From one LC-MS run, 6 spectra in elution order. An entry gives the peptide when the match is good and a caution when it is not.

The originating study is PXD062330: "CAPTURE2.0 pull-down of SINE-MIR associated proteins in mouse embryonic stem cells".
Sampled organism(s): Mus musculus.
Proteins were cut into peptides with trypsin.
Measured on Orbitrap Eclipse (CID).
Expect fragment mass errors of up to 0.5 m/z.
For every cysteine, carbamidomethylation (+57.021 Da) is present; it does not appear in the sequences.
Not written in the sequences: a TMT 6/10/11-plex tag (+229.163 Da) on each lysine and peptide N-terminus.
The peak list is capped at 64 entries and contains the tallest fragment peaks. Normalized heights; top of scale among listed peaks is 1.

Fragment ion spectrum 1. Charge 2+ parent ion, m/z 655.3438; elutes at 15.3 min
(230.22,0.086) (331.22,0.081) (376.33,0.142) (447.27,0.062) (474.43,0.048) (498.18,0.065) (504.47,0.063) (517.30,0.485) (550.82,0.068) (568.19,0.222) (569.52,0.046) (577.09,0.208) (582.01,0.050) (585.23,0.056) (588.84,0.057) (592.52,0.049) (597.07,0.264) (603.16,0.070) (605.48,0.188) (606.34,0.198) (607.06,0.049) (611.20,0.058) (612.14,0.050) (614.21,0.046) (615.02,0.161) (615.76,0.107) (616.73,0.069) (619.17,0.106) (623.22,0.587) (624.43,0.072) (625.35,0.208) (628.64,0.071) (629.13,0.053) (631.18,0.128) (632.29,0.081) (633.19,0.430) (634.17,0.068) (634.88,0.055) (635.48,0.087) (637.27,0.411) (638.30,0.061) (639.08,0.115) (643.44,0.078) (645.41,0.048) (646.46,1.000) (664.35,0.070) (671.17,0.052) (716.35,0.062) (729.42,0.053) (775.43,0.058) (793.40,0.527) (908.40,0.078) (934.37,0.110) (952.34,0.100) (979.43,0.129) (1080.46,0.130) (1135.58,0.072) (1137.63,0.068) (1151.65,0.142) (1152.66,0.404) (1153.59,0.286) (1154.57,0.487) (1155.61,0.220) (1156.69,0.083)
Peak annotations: b1 (331.22), y1 (376.33), y2 (504.47), b3 (517.30), precursor-H2O^2 (646.46), y3 (664.35), y4-H2O (775.43), y4 (793.40), y5 (908.40), b6 (934.37), y6 (979.43)
Likeliest peptide: TADECQK
Probability correct: 95%
Could also be: -
Modified residues: only the fixed ones | Elemental formula: C48[13C]8H94N12[15N]2O19S | Theoretical neutral mass: 1308.6749 Da | Precursor error: -1.4 ppm | Share of listed intensity explained: 28% | Protein's organism: Mus musculus | Residues whose order the peaks leave open: none

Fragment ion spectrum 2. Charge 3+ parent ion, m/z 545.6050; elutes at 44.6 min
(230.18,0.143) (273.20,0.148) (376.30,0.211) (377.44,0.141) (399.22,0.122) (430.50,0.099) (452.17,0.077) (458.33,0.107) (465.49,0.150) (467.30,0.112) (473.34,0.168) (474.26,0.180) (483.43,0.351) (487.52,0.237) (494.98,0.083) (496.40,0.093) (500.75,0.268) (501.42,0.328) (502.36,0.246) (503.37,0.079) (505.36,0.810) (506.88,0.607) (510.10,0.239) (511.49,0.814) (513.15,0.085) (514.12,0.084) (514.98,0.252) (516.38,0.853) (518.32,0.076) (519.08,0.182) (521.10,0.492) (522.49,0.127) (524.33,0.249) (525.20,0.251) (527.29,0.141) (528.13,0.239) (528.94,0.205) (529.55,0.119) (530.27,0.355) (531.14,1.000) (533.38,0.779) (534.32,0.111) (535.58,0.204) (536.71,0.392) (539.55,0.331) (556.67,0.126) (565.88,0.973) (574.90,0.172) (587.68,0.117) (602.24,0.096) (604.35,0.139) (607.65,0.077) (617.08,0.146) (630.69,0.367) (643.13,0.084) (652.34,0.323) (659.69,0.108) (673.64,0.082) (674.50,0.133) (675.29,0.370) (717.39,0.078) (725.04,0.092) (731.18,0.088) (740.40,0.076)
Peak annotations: no ion series assigned
Likeliest peptide: unassigned

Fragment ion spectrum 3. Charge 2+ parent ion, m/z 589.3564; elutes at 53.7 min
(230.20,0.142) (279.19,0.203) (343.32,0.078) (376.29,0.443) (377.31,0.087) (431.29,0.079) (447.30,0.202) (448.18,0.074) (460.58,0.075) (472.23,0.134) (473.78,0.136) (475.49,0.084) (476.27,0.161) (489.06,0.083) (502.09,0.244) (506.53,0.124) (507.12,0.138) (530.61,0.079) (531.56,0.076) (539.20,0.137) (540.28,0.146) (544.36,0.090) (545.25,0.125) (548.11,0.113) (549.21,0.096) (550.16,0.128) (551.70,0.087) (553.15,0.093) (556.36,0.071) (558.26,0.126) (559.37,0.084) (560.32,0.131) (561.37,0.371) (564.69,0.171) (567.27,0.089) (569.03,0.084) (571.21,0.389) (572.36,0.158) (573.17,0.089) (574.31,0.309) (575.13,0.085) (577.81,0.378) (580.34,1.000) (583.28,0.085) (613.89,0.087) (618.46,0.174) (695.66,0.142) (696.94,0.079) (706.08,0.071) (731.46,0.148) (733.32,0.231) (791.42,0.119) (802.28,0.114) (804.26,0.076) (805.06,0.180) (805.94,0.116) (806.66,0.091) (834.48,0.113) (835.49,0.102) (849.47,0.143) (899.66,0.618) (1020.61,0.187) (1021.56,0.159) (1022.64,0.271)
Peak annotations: no ion series assigned
Likeliest peptide: unknown

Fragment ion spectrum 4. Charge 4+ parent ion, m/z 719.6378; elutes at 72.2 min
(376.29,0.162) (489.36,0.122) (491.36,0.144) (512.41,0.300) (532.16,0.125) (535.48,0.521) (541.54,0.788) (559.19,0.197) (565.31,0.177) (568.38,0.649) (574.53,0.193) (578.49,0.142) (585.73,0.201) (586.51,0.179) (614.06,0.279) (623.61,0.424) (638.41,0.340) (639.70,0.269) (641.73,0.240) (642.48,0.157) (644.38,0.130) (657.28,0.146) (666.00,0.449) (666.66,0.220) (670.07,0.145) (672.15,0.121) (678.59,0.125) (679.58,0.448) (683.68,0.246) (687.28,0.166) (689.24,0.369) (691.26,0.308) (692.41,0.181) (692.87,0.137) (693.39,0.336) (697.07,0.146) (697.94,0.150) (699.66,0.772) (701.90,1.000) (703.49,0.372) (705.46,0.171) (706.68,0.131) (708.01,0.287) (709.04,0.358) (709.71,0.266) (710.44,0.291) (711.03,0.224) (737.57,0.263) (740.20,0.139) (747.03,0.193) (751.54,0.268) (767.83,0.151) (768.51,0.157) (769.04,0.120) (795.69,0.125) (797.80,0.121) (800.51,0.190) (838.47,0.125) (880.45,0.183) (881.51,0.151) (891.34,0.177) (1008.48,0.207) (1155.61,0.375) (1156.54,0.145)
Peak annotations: y6^2 (376.29), y4 (491.36), b10^3 (541.54), y9^2 (578.49), b12^3 (623.61), y5 (638.41), b8^2 (699.66), y12^2 (740.20), y6 (751.54), y13^2 (797.80), y7 (880.45), y8 (1008.48), y9 (1155.61), y9+i (1156.54)
Likeliest peptide: EKVQPLEDHSVFQELFQTSR
Probability correct: 85%
Could also be: -
Modified residues: only the fixed ones | Elemental formula: C123[13C]8H205N31[15N]2O39 | Theoretical neutral mass: 2874.5282 Da | Precursor error: -2.1 ppm | Share of listed intensity explained: 26% | Protein's organism: Mus musculus | Residues whose order the peaks leave open: E1-E7, H9-S10, Q17-R20

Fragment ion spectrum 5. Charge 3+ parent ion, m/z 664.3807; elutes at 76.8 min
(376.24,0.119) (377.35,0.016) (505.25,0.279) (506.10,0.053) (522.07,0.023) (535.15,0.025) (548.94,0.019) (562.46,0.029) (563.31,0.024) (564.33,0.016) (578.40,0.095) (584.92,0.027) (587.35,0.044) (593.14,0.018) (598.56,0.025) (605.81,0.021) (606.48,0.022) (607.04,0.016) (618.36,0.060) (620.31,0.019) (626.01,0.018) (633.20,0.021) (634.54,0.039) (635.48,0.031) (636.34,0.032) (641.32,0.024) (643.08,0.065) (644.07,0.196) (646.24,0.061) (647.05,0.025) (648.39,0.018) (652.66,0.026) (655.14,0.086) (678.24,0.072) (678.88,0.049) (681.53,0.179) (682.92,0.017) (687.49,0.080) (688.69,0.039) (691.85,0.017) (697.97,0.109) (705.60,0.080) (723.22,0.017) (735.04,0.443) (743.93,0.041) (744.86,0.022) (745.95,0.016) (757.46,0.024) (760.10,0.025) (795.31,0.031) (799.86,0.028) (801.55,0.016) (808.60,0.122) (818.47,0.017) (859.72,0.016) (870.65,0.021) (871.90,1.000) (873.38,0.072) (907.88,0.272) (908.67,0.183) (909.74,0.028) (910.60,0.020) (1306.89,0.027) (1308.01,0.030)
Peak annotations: y1 (376.24), y1+i (377.35), y2 (505.25), y2+i (506.10), b9-H2O^2 (578.40), b9^2 (587.35), y3 (618.36), b10^2 (644.07), y4 (705.60), b12-H2O^2 (735.04), b12^2 (743.93), b5 (757.46), b13^2 (808.60)
Likeliest peptide: EGLEVSESLLSLEK
Probability correct: 90%
Could also be: -
Modified residues: only the fixed ones | Elemental formula: C82[13C]8H153N17[15N]2O30 | Theoretical neutral mass: 1990.1240 Da | Precursor error: -1.9 ppm | Share of listed intensity explained: 33% | Protein's organism: Mus musculus | Residues whose order the peaks leave open: E1-V5, S6-L9

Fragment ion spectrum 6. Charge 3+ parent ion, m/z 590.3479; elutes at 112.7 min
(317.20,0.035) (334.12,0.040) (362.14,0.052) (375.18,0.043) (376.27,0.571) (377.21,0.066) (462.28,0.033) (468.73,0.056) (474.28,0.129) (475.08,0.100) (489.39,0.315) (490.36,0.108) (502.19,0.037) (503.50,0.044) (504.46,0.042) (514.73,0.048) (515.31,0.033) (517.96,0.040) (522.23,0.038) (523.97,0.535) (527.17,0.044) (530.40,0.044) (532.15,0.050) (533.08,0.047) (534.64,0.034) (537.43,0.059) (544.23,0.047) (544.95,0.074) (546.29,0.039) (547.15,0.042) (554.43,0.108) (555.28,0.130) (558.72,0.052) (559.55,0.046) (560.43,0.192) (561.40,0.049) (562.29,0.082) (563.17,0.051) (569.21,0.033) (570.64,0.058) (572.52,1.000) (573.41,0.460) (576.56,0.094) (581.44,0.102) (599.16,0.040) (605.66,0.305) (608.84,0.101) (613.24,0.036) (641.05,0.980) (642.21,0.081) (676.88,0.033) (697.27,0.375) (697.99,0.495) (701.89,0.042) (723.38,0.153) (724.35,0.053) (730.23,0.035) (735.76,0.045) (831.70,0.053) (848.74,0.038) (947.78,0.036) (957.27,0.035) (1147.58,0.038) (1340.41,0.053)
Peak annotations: no ion series assigned
Likeliest peptide: no confident match